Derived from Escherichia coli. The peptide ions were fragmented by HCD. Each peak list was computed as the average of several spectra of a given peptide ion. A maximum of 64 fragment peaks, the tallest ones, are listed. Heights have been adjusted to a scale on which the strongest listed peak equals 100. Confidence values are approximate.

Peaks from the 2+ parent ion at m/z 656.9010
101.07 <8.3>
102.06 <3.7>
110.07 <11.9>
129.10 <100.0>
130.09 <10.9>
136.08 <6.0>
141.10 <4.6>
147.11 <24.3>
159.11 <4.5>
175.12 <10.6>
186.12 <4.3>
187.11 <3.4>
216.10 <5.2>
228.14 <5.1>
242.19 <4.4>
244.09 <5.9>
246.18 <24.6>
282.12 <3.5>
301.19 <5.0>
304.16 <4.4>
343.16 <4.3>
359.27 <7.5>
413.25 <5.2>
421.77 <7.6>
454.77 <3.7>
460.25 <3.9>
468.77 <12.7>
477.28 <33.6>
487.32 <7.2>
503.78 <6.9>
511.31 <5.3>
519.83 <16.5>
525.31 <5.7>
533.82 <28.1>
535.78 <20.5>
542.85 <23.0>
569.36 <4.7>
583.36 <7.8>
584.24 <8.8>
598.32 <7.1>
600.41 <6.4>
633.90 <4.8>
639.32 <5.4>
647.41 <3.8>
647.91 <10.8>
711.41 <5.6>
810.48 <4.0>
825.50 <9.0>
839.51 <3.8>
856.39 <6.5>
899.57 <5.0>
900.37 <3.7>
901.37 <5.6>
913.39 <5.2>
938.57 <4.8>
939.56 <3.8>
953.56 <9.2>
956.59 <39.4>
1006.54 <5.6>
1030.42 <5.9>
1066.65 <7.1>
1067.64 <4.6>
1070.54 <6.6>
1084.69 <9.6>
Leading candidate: GGIK[Carboxymethyl]GNKLQIVK
ID confidence: 0.99
Lower-ranked matches: -
Mods: carboxymethylation on K4
Molecular formula: C58H105N17O17
Cleavages seen: 7 of 11
Order not fixed by the main ion series: G1-I3, G5-K7
Labelled peaks: 147.11 is y(1), 246.18 is y(2), 359.27 is y(3), 487.32 is y(4), 600.41 is y(5), 899.57 is y(8), 228.14 is b(3), 129.10 is y(1)-H2O, 130.09 is y(1)-NH3, 468.77 is b(9)-H2O²⁺, 525.31 is b(10)-H2O²⁺, 413.25 is int(GNKL), 101.07 is imm(Q)